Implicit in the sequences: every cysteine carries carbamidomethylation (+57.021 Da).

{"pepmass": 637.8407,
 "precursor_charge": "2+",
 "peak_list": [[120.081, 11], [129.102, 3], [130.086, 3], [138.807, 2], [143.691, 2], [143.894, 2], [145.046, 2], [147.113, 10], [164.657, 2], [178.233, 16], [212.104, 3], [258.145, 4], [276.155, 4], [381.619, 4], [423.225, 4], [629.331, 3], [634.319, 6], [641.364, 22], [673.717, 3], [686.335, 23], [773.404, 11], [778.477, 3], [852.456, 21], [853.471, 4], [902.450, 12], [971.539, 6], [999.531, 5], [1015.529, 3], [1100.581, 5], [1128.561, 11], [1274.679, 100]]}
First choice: IREIEPNFEK [highly likely]
Modifications: none; Elemental formula: C57H91N15O18; Calculated mass: 1273.6667 Da; Matched intensity: 68%; Backbone bonds with an ion: 4 of 9; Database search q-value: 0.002; Source protein: Stimulator of interferon genes protein-like (LOC113503665, A0A7E5WMC5); Species: Trichoplusia ni; Precursor neutral mass: 1273.667 Da
Fragment assignments:
Imm-F: 120.081
y1-H2O+: 129.102
y1-NH3+: 130.086
y1+: 147.113
y2-H2O+: 258.145
y2+: 276.155
y3+: 423.225
precursor-NH3++: 629.331
y5+: 634.319
b5+: 641.364
b7+: 852.456
b8+: 999.531
a9+: 1100.581
b9+: 1128.561
precursor+: 1274.679

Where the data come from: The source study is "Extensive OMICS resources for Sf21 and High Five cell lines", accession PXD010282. Species in the dataset: Spodoptera frugiperda and Trichoplusia ni. Experimental condition: strain: High Five; material: cells; extract: tryptic peptides, high pH reversed-phase prefractionated; method: MaxQuant Andromeda peak list, HCD FTMS. Cleavage enzyme: trypsin. Fragments with a clear isotope pattern were recalculated as singly charged ions.